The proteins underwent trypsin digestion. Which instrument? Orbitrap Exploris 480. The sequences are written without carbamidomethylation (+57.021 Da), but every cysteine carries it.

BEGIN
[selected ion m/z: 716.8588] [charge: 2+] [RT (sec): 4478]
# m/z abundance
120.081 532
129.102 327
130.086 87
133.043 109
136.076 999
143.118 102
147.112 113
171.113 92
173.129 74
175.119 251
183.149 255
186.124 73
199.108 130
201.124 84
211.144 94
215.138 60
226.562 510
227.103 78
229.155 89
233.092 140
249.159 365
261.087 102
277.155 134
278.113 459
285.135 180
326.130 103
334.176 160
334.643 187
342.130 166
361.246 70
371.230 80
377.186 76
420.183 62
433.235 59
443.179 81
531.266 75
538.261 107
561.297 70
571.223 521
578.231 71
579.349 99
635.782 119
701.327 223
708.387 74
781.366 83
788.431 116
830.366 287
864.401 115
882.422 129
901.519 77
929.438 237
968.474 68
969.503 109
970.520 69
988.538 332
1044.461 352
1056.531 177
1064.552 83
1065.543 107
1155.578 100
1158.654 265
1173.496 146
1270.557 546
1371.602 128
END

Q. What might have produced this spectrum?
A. {"YNVSNFEFATIK": "near certain, 99%"}

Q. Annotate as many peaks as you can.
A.
| m/z | ion |
|---|---|
| 136.076 | imm(Y) |
| 120.081 | imm(F) |
| 278.113 | b2 |
| 129.102 | y1-H2O |
| 1056.531 | y9 |
| 147.112 | y1 |
| 969.503 | y8 |
| 261.087 | b2-NH3 |
| 579.349 | y5 |
| 130.086 | y1-NH3 |
| 377.186 | b3 |
| 708.387 | y6 |
| 361.246 | y3 |

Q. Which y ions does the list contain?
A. y1, y3, y5, y6, y8 and y9.

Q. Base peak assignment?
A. m/z 136.076 represents imm(Y), namely the immonium ion of tyrosine.

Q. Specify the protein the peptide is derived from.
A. Membrane protease subunit, stomatin/prohibitin (Ferpe_0943, H9UC10), residues 98 to 109.

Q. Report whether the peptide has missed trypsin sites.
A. None were missed.